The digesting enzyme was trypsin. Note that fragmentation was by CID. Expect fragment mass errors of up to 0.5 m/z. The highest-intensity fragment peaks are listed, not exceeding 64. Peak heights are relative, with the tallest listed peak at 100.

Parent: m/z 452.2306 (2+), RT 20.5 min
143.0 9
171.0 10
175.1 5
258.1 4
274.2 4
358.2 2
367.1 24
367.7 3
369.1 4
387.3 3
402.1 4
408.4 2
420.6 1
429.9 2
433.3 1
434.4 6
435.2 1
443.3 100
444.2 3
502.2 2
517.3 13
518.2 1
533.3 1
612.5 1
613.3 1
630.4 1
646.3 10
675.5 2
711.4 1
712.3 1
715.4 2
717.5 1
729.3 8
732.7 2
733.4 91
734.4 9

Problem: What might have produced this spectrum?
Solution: ADSLDQVR [high]

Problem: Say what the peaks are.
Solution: 175.1 is y1, 369.1 is b4-H2O, 387.3 is b4, 402.1 is y3, 443.3 is precursor-H2O(2+), 502.2 is b5, 517.3 is y4, 518.2 is y4+i, 729.3 is b7

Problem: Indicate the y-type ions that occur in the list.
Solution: y1, y3 and y4.

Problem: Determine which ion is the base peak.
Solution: At m/z 443.3 the ion is precursor-H2O(2+), which denotes the whole peptide after loss of water.